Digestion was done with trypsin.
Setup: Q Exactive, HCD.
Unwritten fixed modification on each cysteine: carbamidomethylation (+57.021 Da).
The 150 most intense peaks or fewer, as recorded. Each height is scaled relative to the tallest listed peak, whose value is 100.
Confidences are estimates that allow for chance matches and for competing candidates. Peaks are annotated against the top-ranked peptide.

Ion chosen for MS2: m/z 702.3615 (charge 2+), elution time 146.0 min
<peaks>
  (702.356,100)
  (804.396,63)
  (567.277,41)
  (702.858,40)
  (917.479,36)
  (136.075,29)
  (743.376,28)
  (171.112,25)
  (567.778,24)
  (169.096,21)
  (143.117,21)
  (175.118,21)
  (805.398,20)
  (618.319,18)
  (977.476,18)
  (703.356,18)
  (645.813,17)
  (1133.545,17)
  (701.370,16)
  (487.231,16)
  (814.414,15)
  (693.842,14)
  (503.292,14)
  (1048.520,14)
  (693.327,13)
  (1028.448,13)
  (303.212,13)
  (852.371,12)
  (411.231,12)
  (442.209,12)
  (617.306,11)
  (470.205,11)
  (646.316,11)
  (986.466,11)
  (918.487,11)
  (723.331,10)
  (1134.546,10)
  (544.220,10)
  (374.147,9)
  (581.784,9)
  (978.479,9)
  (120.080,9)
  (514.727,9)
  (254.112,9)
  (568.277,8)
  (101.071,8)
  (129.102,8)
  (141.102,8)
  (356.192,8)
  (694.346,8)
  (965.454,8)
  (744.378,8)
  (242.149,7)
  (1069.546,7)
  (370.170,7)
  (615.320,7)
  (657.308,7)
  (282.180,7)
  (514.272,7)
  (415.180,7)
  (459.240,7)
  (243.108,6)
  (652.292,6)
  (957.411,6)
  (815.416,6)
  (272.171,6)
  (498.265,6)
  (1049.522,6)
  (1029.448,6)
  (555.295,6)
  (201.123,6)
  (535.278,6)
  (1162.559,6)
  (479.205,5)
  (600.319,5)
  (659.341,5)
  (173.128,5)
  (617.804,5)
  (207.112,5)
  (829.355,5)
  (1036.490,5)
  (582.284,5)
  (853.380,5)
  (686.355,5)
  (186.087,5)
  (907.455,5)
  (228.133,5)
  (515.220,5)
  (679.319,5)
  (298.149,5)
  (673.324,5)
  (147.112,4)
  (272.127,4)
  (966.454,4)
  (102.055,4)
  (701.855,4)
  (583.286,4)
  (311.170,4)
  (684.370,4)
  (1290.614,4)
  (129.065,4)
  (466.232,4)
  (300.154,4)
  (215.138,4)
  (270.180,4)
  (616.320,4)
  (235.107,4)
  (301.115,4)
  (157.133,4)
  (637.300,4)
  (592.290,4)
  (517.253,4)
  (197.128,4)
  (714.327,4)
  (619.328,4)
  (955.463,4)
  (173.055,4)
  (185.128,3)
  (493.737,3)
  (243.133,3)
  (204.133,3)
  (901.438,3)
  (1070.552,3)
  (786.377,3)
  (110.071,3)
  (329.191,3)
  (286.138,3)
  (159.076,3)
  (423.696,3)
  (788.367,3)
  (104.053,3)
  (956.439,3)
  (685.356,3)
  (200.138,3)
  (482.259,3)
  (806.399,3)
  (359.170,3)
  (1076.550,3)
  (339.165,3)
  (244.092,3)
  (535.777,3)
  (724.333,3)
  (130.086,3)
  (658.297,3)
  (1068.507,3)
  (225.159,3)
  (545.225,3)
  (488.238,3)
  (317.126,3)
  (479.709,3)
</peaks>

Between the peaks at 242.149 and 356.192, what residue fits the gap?
It works out to 114.043, which fits asparagine (N) (residue mass 114.043).

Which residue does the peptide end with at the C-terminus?
Residue: arginine (R).

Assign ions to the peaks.
imm(E) at 102.055 | imm(M) at 104.053 | a_2 at 143.117 | b_2 at 171.112 | y_1 at 175.118 | b_3 at 242.149 | internal GAN at 243.108 | y_2 at 303.212 | internal ANM at 317.126 | b_4-NH3 at 339.165 | b_4 at 356.192 | internal NMI at 359.170 | internal GANM at 374.147 | y_7^2 at 459.240 | b_5-NH3 at 470.205 | b_5 at 487.231 | b_5 iso1 at 488.238 | y_4 at 503.292 | y_9^2 at 581.784 | y_9^2 iso1 at 582.284 | b_6 at 600.319 | y_10^2 at 617.306 | y_10^2 iso1 at 617.804 | y_5 at 618.319 | y_11-NH3^2 at 637.300 | y_11^2 at 645.813 | y_11^2 iso1 at 646.316 | precursor-NH3^2 at 693.842 | precursor-NH3^2 iso1 at 694.346 | precursor^2 at 702.356 | precursor^2 iso1 at 702.858 | precursor^2 iso2 at 703.356 | y_6 at 804.396 | y_6 iso1 at 805.398 | y_6 iso2 at 806.399 | y_7 at 917.479 | y_7 iso1 at 918.487 | y_8 at 1048.520 | y_8 iso1 at 1049.522 | y_9 at 1162.559 | y_11 at 1290.614

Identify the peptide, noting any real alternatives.
IGANMIWDAEKR
Confidence in the match: 90%
Likely interfering peptide: GLVPAIEAADAM(ox)TK (2+, m/z 701.87): y_1 at 147.112 | b_3 at 270.180 | y_4 at 466.232 | y_6 at 652.292 | y_7 at 723.331 | y_8 at 852.371 | y_9 at 965.454 | y_10 at 1036.490 | y_11 at 1133.545